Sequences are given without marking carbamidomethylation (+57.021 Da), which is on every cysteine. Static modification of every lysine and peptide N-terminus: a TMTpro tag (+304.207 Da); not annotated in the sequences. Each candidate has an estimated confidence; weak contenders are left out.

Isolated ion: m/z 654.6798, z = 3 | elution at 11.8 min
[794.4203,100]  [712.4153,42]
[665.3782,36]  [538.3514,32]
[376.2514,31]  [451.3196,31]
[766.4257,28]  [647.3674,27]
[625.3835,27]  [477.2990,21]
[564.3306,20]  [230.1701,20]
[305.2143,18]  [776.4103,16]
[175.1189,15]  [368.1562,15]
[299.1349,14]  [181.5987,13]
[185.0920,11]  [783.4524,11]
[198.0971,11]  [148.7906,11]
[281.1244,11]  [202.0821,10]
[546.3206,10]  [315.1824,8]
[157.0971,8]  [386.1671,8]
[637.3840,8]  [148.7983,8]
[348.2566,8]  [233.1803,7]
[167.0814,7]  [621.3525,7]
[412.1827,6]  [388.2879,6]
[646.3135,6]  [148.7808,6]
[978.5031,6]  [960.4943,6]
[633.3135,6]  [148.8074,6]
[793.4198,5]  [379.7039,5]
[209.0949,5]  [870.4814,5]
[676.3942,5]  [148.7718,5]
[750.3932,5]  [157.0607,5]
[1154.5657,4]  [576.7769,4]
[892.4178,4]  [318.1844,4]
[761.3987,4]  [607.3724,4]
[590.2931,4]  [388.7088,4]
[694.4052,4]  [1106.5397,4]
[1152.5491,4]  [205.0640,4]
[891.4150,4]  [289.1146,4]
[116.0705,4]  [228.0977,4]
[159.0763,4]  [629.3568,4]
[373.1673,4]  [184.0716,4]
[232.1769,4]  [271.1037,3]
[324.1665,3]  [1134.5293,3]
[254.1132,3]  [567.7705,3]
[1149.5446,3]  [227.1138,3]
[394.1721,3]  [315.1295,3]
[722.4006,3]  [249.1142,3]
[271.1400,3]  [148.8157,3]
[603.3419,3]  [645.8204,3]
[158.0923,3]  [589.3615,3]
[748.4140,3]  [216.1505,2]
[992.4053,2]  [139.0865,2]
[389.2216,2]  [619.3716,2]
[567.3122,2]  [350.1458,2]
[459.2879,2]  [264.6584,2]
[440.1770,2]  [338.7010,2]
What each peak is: 794.42 is b5; 712.42 is y4; 665.38 is b4; 538.35 is y2; 376.25 is b1; 451.32 is y1; 766.43 is y5-NH3; 647.37 is b4-H2O; 625.38 is y3; 477.30 is b2; 564.33 is b3; 305.21 is whole tag; 776.41 is b5-H2O; 299.13 is PSN internal; 185.09 is PS internal; 783.45 is y5; 281.12 is PSN-H2O internal; 202.08 is SN internal; 546.32 is b3-H2O; 157.10 is PS-CO internal; 386.17 is PSNS internal; 637.38 is a4; 348.26 is a1; 167.08 is PS-H2O internal; 978.50 is b7; 960.49 is b7-H2O; 870.48 is y6; 607.37 is y3-H2O; 694.41 is y4-H2O; 289.11 is SNS internal; 159.08 is SA internal; 184.07 is SN-H2O internal; 271.10 is SNS-H2O internal; 459.29 is b2-H2O
Ranked matches: {"ATSTEPSNSASSSK": "secure"}
Mods: only the fixed ones
Monoisotopic mass: 1961.0199 Da
Matched intensity: 64%
Bond coverage: 12 of 13
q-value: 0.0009
Taxon: Mus musculus
Neutral mass: 1961.018 Da
Residues the ladder does not order: P6-S7

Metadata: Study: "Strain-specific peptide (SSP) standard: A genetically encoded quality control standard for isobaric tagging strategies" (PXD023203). Organism(s): Mus musculus. Recorded for this sample: material: liver; mixed channels: liver from 8 mouse strains (129S1/SvImJ, A/J, C57BL/6J, CAST/EiJ, NOD/ShiLtJ, NZO/HlLtJ, PWK/PhJ, WSB/EiJ). Digestion was done with trypsin. Instrument and fragmentation method: Orbitrap Eclipse, HCD.